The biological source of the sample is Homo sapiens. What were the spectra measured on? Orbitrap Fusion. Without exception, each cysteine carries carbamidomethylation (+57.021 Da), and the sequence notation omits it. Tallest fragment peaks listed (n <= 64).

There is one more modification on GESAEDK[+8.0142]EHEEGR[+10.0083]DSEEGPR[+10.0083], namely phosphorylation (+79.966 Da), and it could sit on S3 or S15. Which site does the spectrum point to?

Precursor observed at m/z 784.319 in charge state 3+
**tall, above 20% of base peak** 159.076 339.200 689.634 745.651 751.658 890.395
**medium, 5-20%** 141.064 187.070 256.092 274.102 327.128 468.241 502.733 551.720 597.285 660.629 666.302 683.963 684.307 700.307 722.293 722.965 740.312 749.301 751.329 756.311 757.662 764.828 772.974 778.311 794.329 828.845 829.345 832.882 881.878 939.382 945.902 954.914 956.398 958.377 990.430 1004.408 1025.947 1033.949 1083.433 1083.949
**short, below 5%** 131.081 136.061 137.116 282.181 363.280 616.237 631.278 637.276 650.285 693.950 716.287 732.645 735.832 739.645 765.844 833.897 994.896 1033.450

Assigned site S15: GESAEDK[+8.0142]EHEEGR[+10.0083]DS[+79.9663]EEGPR[+10.0083]. The site that agrees with b(3) at 274.102, y(12)++ at 749.301 and y(15)++ at 939.382 is S15 and not S3.

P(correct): 0.99
Annotation:
mz,ion
751.658,parent-H3PO4+++
159.076,a(2)
339.200,y(3)
890.395,y(15)-H3PO4++
187.070,b(2)
722.293,y(18)+++
1033.949,y(18)-H3PO4++
954.914,y(16)-H3PO4++
832.882,y(14)-H3PO4++
764.828,y(13)-H3PO4++
700.307,y(12)-H3PO4++
502.733,y(9)-H3PO4++
778.311,parent-H2O+++
468.241,y(4)
274.102,b(3)
990.430,y(17)-H3PO4++
597.285,y(5)
256.092,b(3)-H2O
829.345,b(15)-H3PO4++ isotope
749.301,y(12)++
939.382,y(15)++
881.878,y(14)++
327.128,b(4)-H2O
551.720,y(9)++
828.845,b(15)-H3PO4++
794.329,b(14)++
666.302,y(6)-H3PO4
994.896,y(16)-H2O++
616.237,y(10)++
282.181,y(2)